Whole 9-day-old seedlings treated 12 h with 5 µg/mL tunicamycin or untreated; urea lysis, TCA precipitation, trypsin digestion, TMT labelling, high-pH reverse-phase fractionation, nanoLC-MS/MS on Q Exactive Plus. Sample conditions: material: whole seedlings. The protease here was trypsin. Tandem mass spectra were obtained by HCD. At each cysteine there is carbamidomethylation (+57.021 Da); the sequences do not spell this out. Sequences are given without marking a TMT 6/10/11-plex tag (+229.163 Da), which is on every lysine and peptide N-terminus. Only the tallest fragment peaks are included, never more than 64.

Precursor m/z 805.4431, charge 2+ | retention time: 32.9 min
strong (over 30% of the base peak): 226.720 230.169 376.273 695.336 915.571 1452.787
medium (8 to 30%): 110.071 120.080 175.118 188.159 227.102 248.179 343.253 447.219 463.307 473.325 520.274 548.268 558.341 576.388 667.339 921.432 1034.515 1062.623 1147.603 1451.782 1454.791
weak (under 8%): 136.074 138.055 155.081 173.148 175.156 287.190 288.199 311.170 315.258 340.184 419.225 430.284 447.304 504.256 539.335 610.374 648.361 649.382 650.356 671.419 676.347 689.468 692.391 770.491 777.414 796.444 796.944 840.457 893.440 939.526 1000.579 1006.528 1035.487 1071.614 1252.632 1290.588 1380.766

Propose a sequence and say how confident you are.
GCTFPEILSK, probability 90%

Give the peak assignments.
F immonium (120.080), tag ion (230.169), b1 (287.190), internal PEI (340.184), y1 (376.273), a2 (419.225), b2 (447.219), y2 (463.307), a3 (520.274), b3 (548.268), y3 (576.388), a4 (667.339), y4 (689.468), b4 (695.336), p-H2O 2+ (796.444), p-NH3 2+ (796.944), a6 (893.440), y6 (915.571), b6 (921.432), a7 (1006.528), b7 (1034.515), y7 (1062.623), b8 (1147.603)